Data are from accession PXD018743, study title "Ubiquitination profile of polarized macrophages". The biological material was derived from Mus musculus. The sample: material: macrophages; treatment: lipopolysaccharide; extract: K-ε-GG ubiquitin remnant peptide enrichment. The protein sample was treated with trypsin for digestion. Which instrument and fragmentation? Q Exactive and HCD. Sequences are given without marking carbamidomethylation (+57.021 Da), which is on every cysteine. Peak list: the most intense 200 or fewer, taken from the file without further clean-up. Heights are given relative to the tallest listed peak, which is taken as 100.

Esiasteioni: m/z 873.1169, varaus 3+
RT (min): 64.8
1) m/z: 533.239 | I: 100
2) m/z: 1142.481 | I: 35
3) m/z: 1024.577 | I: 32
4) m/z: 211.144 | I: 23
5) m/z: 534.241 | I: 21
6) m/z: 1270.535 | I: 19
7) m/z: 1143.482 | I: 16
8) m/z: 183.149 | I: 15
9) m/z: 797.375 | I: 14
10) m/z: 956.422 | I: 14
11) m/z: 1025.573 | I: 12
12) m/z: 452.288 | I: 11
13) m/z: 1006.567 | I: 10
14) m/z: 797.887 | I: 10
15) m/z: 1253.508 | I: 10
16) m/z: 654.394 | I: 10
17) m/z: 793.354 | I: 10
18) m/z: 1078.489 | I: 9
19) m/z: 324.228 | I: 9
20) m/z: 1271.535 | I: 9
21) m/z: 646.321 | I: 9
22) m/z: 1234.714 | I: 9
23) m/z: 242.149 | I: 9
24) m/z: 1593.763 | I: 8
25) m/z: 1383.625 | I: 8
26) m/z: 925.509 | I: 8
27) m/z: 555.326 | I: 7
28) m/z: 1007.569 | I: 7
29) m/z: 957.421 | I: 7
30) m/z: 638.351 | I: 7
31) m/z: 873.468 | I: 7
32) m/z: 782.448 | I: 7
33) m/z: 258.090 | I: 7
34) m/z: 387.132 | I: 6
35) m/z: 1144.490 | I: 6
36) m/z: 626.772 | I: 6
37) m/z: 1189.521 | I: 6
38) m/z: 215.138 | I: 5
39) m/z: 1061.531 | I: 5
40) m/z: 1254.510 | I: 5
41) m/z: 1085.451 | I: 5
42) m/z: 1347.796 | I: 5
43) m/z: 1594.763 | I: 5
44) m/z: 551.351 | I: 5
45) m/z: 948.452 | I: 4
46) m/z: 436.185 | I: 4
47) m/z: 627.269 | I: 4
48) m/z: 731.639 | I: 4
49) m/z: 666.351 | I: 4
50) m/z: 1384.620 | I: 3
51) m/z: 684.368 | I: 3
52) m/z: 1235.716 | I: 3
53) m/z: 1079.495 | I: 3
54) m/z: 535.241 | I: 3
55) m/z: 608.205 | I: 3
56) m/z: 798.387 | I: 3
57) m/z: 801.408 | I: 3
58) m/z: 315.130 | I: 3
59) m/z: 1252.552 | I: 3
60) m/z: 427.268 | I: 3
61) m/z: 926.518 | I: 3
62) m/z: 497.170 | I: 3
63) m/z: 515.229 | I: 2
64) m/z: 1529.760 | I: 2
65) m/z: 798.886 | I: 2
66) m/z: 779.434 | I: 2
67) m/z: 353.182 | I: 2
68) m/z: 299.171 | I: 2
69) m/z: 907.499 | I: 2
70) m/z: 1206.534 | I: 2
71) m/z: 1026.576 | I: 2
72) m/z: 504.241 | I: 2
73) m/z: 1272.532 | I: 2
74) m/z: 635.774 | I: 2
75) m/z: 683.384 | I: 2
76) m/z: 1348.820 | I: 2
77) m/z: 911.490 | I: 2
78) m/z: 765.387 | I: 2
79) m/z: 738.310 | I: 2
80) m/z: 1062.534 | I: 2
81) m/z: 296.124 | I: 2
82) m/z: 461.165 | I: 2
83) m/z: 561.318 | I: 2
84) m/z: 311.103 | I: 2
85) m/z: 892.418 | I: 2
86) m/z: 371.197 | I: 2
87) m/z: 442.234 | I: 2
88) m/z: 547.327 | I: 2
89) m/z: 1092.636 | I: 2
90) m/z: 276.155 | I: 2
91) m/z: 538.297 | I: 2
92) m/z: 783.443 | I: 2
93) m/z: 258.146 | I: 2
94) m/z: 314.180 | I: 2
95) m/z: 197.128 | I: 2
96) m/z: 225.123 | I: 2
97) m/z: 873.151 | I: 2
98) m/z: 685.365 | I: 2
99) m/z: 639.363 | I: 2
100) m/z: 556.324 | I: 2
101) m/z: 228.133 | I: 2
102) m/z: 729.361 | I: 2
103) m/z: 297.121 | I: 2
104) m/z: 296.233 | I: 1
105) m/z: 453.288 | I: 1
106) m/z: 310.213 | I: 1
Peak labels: 276.16 -> y2 +EK; 436.19 -> y3 +C; 533.24 -> y4 +P; 646.32 -> y5 +I; 793.35 -> y6 +M(+15.99); 956.42 -> y7 +Y; 1085.45 -> y8 +E; 1142.48 -> y9 +G; 1270.54 -> y10 +Q; 635.77 -> y10(2+); 1383.63 -> y11 +I; 1593.76 -> y13 +PL; 371.20 -> b3 +ELQ; 684.37 -> b5 +K(+114.04)A; 925.51 -> b8 +IGA; 1024.58 -> b9 +V; 561.32 -> b10(2+) +P; 1234.71 -> b11 +L; 1347.80 -> b12 +I; 258.15 -> y2-H2O; 515.23 -> y4-H2O; 729.36 -> y6-CH4SO; 892.42 -> y7-CH4SO; 1078.49 -> y9-CH4SO; 1253.51 -> y10-NH3; 626.77 -> y10-H2O(2+); 1529.76 -> y13-CH4SO; 225.12 -> b2-H2O; 353.18 -> b3-H2O; 666.35 -> b5-H2O; 779.43 -> b6-H2O; 907.50 -> b8-H2O; 1006.57 -> b9-H2O; 215.14 -> a2; 183.15 -> PL-CO internal; 197.13 -> VP internal; 211.14 -> PL internal; 228.13 -> GAV internal; 242.15 -> LQ internal; 258.09 -> PC internal; 297.12 -> QGE-H2O internal; 299.17 -> IQG internal; 310.21 -> VPL internal; 311.10 -> YM(+15.99) internal; 314.18 -> K(+114.04)A internal; 315.13 -> QGE internal; 324.23 -> PLI internal; 387.13 -> PCE internal; 427.27 -> K(+114.04)AI internal; 452.29 -> PLIQ internal; 497.17 -> GEYM(+15.99) internal; 555.33 -> LQK(+114.04)A internal; 638.35 -> PLIQGE internal; 453.29 -> PLIQ internal isotope; 534.24 -> y4 isotope; 535.24 -> y4 2nd isotope; 556.32 -> LQK(+114.04)A internal isotope; 627.27 -> y10-H2O(2+) isotope; 685.37 -> b5 isotope; 926.52 -> b8 isotope; 957.42 -> y7 isotope; 1007.57 -> b9-H2O isotope; 1025.57 -> b9 isotope; 1026.58 -> b9 2nd isotope; 1079.50 -> y9-CH4SO isotope; 1143.48 -> y9 isotope; 1144.49 -> y9 2nd isotope; 1235.72 -> b11 isotope; 1254.51 -> y10-NH3 isotope; 1271.54 -> y10 isotope; 1272.53 -> y10 2nd isotope; 1384.62 -> y11 isotope; 1594.76 -> y13 isotope
Leading candidate: ELQK(+114.04)AIGAVPLIQGEYM(+15.99)IPCEK - 0.99
Mods: a diglycine remnant of ubiquitin on K4 and oxidation on M17 | Chemical formula: C115H189N29O36S2 | Mass error: -0.1 ppm | Intensity explained: 83% | Order taken from the database: E1-Q3, K4-A5, I6-A8, E21-K22